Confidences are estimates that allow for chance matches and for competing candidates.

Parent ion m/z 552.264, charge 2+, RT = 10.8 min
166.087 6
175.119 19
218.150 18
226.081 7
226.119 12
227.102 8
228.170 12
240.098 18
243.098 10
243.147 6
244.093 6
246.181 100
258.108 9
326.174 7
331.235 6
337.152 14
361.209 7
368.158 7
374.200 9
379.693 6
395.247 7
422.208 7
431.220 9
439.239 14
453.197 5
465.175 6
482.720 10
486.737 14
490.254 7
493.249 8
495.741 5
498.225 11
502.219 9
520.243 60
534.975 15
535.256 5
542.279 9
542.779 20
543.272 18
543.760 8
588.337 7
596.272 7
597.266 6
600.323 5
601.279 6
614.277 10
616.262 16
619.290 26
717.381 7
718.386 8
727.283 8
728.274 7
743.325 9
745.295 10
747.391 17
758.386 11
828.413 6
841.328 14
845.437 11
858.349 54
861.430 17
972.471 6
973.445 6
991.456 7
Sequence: [Acetyl]-AENKEEDVK [99%]
Theoretical neutral mass: 1102.5142 Da | Explained intensity: 45% | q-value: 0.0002 | Neutral mass: 1102.513 Da
What each peak is: y_2 246.181, y_3 361.209, y_4 490.254, y_5 619.290, y_6 747.391, y_6 2+ 374.200, y_7 861.430, y_7 2+ 431.220, y_8 2+ 495.741, b_2 243.098, b_5 614.277, b_6 743.325, b_7 858.349, y_2-H2O 228.170, y_5-H2O 601.279, y_8-H2O 972.471, y_8-NH3 973.445, y_8-H2O 2+ 486.737, b_5-H2O 596.272, b_7-NH3 841.328, int EN-H2O 226.081, int NK 243.147, int EN 244.093

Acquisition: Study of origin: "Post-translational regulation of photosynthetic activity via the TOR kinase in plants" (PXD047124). Organism: Nicotiana benthamiana. Recorded for this sample: material: leaf; treatment: biotin labelling; time: 30 min; extract: streptavidin enrichment of biotinylated proteins. Proteins were subjected to digestion with trypsin. The instrument was Q Exactive, and the fragmentation method was HCD.